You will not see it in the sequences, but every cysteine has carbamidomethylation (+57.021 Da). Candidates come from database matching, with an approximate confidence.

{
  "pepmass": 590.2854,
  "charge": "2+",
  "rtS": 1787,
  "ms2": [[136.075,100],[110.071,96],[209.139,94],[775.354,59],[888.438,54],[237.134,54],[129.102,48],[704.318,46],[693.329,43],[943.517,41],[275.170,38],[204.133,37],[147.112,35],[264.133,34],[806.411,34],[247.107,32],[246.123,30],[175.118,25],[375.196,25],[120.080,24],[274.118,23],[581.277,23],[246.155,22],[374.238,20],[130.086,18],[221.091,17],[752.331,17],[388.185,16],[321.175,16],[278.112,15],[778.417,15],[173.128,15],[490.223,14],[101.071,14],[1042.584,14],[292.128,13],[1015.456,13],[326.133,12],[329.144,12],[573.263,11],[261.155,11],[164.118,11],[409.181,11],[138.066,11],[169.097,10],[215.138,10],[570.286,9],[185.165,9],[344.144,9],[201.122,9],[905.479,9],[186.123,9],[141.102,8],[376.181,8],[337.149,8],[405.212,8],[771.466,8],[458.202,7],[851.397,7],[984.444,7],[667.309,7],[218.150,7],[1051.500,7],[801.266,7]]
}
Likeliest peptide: QYLADVDEAR, 0.99
Theoretical neutral mass: 1178.5568 Da; Mass error: -0.4 ppm; Bonds covered: 8 of 9; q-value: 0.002; Measured neutral mass: 1178.556 Da; Cleavage: one end was not made by the enzyme
What each peak is: 101.071: a1; 136.075: imm Y; 175.118: y1; 246.155: y2; 264.133: a2; 274.118: b2-H2O; 292.128: b2; 326.133: internal-VDE-H2O; 344.144: internal-VDE; 375.196: y3; 388.185: y7++; 405.212: b3; 490.223: y4; 573.263: b5-H2O; 581.277: p-H2O++; 704.318: y6; 775.354: y7; 888.438: y8; 1051.500: y9

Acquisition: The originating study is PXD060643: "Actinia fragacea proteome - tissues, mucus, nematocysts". In terms of species, the sample is from Actinia fragacea. Sample conditions: extract: SDT buffer protein extract, trypsin digest. Proteins were proteolysed with trypsin. Instrument: Q Exactive HF (fragmentation by HCD).